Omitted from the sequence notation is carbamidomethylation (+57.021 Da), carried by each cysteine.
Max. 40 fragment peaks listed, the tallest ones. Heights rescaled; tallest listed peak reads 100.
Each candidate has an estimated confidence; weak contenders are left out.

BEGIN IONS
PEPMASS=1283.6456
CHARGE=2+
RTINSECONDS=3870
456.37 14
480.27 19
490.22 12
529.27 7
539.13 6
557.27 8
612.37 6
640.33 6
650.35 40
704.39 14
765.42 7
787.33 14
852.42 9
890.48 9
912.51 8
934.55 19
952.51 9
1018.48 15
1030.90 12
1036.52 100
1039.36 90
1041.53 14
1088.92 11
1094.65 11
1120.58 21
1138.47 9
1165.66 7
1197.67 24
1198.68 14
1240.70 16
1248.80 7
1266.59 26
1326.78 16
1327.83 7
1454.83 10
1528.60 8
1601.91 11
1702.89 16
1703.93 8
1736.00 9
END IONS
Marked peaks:
| m/z | ion |
|---|---|
| 456.37 | y4 |
| 612.37 | y6 |
| 912.51 | y9 |
| 1041.53 | y10 |
| 1197.67 | y12 |
| 1326.78 | y13 |
| 1454.83 | y14 |
| 1601.91 | y15 |
| 1702.89 | y16 |
| 1039.36 | y19(2+) |
| 1088.92 | y20(2+) |
| 490.22 | b5 |
| 1240.70 | b11 |
| 1094.65 | b10-18 |
| 1198.68 | y12 isotope |
| 1327.83 | y13 isotope |
| 1703.93 | y16 isotope |
Top hit: TAFAVPNYTFQEGVENADGVIPVK
Posterior probability: 0.90
Also possible: -
Molecular formula: C117H176N28O37
Monoisotopic mass: 2565.2751 Da
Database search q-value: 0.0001
Source protein: Uncharacterized protein (Tb04.2H8.690, Q583Y4)
Stretches of unproven order: T1-A4, P6-Y8, G13-V14, N16-D18, G19-V20, I21-K24

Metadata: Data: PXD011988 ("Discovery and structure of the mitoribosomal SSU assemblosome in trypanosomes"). Sampled organism(s): Trypanosoma brucei brucei TREU927. Sample conditions: strain: TREU927; material: affinity-purified mitoribosomal small subunit assembly intermediate. Proteins were subjected to digestion with trypsin. Instrument used: LTQ Orbitrap Elite. Fragments were measured at unit resolution, so match them within 0.5 m/z.